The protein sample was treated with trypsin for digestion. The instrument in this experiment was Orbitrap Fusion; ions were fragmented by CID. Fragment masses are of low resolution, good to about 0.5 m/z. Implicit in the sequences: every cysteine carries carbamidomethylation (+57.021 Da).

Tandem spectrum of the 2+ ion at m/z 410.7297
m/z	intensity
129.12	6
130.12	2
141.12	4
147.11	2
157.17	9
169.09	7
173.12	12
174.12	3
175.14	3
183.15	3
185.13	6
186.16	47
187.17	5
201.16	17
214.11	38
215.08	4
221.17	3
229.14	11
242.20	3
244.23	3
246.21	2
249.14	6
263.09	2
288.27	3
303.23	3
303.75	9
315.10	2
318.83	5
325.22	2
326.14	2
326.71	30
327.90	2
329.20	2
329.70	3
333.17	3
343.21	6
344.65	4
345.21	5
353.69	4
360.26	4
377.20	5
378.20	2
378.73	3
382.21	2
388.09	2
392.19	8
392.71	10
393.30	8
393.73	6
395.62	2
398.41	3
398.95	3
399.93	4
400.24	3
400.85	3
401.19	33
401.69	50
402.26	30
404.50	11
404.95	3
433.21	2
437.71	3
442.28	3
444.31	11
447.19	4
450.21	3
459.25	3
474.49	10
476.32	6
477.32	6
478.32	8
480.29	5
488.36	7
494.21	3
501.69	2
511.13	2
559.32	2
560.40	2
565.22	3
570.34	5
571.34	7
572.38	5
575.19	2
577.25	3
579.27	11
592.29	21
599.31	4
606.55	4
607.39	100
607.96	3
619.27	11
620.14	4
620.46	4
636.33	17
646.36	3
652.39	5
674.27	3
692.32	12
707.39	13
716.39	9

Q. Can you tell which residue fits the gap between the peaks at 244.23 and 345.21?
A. Delta = 100.98; match: threonine (T) (residue mass 101.05).

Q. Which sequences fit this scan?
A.
#1 NVYVTPK (98%)

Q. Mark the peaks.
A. 147.11 [y1], 186.16 [a2], 214.11 [b2], 244.23 [y2], 345.21 [y3], 360.26 [b3-NH3], 377.20 [b3], 401.69 [p-H2O++], 444.31 [y4], 459.25 [b4-NH3], 476.32 [b4], 559.32 [b5-H2O], 577.25 [b5], 607.39 [y5]

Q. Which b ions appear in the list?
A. b2, b3, b4 and b5.

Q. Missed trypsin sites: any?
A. No, none.

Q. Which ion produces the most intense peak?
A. It is y5 at m/z 607.39: the last 5 residues (YVTPK), charge 1+.

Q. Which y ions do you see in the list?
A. y1, y2, y3, y4 and y5.